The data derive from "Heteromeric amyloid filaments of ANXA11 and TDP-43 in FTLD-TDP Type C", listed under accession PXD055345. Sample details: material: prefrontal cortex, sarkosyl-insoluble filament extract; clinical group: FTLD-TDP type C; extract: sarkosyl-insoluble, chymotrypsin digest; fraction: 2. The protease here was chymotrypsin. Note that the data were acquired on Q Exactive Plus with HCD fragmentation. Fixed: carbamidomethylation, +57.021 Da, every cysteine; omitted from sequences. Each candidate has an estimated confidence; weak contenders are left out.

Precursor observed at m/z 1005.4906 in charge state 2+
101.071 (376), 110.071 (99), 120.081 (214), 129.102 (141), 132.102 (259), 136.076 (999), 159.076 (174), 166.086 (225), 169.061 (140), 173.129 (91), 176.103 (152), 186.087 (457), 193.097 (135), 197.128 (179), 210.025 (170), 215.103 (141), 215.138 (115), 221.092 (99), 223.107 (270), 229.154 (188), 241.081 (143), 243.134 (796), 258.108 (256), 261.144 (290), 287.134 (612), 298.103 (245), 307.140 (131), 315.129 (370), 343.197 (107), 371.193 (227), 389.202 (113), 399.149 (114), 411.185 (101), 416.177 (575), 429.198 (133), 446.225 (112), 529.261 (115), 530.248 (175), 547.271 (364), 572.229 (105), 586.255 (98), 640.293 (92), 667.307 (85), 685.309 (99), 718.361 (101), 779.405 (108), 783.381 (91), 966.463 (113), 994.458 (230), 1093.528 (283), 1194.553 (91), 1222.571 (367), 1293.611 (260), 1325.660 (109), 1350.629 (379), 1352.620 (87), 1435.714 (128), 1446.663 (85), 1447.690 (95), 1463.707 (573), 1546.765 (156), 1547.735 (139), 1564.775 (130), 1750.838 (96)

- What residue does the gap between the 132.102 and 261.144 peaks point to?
  The gap is 129.042, which matches glutamate (E), residue mass 129.043.

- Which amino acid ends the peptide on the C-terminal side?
  It is leucine or isoleucine (L/I).

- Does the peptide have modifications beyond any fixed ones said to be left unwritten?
  No modification to report.

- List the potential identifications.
  VDENNLTAHVEAGITGQEL
Posterior probability: 0.99
Runners-up: none found

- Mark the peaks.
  [(132.102, "y1"), (261.144, "y2"), (389.202, "y3"), (446.225, "y4"), (547.271, "y5"), (1325.660, "y13"), (215.103, "b2"), (572.229, "b5"), (685.309, "b6"), (994.458, "b9"), (1093.528, "b10"), (1222.571, "b11"), (1293.611, "b12"), (1350.629, "b13"), (1463.707, "b14"), (1564.775, "b15"), (243.134, "y2-18"), (371.193, "y3-18"), (429.198, "y4-17"), (529.261, "y5-18"), (530.248, "y5-17"), (667.307, "b6-18"), (1546.765, "b15-18"), (1547.735, "b15-17"), (966.463, "a9"), (1435.714, "a14"), (159.076, "int. TG"), (186.087, "int. GQ"), (197.128, "int. LT-18"), (215.138, "int. LT"), (258.108, "int. QE"), (287.134, "int. TGQ"), (315.129, "int. GQE"), (343.197, "int. AGIT"), (416.177, "int. TGQE"), (101.071, "immonium Q"), (110.071, "immonium H")]

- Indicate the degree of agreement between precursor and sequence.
  -1.7 ppm, based on a calculated m/z of 1005.4924.